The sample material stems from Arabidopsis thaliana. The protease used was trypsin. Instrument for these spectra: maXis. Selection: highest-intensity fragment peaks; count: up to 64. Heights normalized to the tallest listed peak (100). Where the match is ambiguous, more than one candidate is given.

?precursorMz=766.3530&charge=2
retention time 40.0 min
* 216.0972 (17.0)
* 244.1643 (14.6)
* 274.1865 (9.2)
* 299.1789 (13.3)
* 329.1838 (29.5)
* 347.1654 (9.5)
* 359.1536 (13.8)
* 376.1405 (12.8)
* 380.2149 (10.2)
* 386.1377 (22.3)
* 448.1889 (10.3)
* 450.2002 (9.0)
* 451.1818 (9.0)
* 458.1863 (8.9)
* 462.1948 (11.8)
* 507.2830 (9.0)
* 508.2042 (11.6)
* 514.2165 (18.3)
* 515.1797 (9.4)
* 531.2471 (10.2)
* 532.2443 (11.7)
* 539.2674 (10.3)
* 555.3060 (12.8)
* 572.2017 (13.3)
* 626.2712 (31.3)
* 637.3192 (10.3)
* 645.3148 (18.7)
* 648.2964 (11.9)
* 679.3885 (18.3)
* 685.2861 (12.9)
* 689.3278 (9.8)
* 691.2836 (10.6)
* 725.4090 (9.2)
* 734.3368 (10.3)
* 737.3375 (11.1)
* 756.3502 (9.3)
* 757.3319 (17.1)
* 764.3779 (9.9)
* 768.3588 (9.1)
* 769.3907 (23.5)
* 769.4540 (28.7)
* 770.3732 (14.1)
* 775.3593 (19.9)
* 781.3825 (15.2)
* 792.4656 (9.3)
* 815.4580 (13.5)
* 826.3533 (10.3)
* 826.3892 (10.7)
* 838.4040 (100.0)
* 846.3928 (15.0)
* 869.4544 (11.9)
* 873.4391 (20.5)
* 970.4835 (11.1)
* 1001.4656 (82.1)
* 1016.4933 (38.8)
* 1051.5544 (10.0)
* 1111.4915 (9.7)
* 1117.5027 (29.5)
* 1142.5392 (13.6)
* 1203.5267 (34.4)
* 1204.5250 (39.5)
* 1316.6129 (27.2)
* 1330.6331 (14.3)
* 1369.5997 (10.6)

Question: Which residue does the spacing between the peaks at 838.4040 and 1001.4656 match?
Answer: Measured gap 163.0616 versus residue mass 163.0633: a match to tyrosine (Y).

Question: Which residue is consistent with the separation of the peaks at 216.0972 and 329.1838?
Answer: A gap of 113.0866 fits leucine or isoleucine (L/I), residue mass 113.0841.

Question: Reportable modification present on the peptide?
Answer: No modifications to list.

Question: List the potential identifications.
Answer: TNLSDYGGSEFSVR
ID confidence: 0.99
Could also be: none

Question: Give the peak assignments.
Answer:
| m/z | ion |
|---|---|
| 274.1865 | y2 +VR |
| 781.3825 | y7 |
| 838.4040 | y8 +G |
| 1001.4656 | y9 +Y |
| 1203.5267 | y11 +SD |
| 1316.6129 | y12 +L |
| 216.0972 | b2 +TN |
| 329.1838 | b3 +L |
| 514.2165 | b5-17 |
| 451.1818 | internal SEFS |
| 1204.5250 | y11 M+1 |

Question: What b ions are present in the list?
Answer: b2 and b3.